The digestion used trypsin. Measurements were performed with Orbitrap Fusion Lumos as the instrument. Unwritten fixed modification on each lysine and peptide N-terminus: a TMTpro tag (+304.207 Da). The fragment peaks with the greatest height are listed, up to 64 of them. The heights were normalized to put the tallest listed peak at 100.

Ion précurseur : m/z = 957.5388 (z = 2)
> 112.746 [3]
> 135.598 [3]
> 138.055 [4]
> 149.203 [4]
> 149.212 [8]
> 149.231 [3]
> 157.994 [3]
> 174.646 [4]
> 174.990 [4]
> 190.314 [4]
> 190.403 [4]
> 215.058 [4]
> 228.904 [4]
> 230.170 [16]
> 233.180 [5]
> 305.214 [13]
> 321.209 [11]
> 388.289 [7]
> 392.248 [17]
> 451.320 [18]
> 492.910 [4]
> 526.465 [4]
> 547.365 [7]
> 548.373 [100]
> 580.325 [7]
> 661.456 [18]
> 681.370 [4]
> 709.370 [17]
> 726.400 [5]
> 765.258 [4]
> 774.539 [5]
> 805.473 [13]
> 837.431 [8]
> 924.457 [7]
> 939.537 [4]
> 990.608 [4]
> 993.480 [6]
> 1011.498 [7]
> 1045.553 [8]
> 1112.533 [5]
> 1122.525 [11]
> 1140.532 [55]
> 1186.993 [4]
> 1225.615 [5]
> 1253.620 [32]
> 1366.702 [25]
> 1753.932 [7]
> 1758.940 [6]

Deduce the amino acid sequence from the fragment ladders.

Neutral precursor mass: 1913.063 Da, from m/z 957.5388 at charge 2+.

The y series is read from the C-terminus and starts from water plus a proton (19.018):
y1 451.320: +432.302 = K(+304.21)
y2 548.373: +97.053 = P
y3 661.456: +113.083 = L/I
y4 774.539: +113.083 = L/I
y6 990.608: +216.069 = a mass that would fit D + T, or E + S
Delta mass, final y ion to intact peptide (MH+): 923.46 = a gap, not read here

b series read N-terminus first; origin at a proton (1.007):
b1 392.248: +391.241 = S with the terminal +304.21
b3 580.325: +188.077 = a mass that would fit G + M, or S + T
b4 709.370: +129.045 = E
b5 837.431: +128.061 = Q
b6 924.457: +87.026 = S
b7 1011.498: +87.041 = S
b8 1140.532: +129.034 = E
b9 1253.620: +113.088 = L/I
b10 1366.702: +113.082 = L/I
Interval from the last b ion to the full peptide (MH+ less H2O): 529.36 = a mass that would fit K(+304.21) + P

Reading, N- to C-terminus: S(188.077 Da)EQSSELLPK (unresolved stretches are given as masses). Any L could be I.

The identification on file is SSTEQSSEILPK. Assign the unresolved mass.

188.077 Da is ST, whose residues add up to 188.080.
The whole peptide comes to 1913.060 Da, against 1913.063 measured.

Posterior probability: 0.99
Assigned peaks: 305.214 is whole tag | 392.248 is b(1) | 451.320 is y(1) | 548.373 is y(2) | 580.325 is b(3) | 661.456 is y(3) | 681.370 is a(4) | 709.370 is b(4) | 774.539 is y(4) | 837.431 is b(5) | 924.457 is b(6) | 990.608 is y(6) | 993.480 is b(7)-H2O | 1011.498 is b(7) | 1112.533 is a(8) | 1122.525 is b(8)-H2O | 1140.532 is b(8) | 1225.615 is a(9) | 1253.620 is b(9) | 1366.702 is b(10)